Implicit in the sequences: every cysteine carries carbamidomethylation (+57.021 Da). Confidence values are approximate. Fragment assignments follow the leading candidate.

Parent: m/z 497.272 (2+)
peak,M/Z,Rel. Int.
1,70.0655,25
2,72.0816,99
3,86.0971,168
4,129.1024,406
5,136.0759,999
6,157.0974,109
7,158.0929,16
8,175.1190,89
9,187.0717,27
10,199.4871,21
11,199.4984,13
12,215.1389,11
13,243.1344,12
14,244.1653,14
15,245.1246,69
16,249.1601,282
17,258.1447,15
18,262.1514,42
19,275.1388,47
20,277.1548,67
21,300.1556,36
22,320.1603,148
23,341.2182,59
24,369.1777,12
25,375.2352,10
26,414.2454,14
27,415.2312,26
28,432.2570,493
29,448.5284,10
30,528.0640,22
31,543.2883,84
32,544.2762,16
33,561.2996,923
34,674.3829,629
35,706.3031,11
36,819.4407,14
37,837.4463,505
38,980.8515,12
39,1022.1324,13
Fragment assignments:
ion	m/z
Imm-Y	136.0759
y5	561.2996
y6	674.3829
y7	837.4463
y4	432.2570
a2	129.1024
int YL-CO	249.1601
Imm-L/I	86.0971
b3	320.1603
b2	157.0974
Imm-V	72.0816
y1	175.1190
y5-H2O	543.2883
y2-NH3	245.1246
int YL	277.1548
y2	262.1514
int LEG	300.1556
int EG	187.0717
b4-H2O	415.2312
y1-NH3	158.0929
b5-H2O	544.2762
int GLS	258.1447
y4-H2O	414.2454
int LE	243.1344
int LE-CO	215.1389
y3	375.2352
Sequence: GVYLEGLSR, 99%
Theoretical neutral mass: 992.5291 Da; Intensity explained: 95%; Bonds covered: 7 of 8; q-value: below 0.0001; From protein: V-type ATP synthase alpha chain (atpA, A0A0B7GVM1); Protein positions: 109-117; Precursor neutral mass: 992.529 Da; Order not fixed by the main ion series: G1-V2

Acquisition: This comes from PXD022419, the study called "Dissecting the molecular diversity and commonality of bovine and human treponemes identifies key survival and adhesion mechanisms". Recorded for this sample: organism: Treponema phagedenis; material: cell pellet. Peptides were generated by digestion with trypsin. Measured on Q Exactive.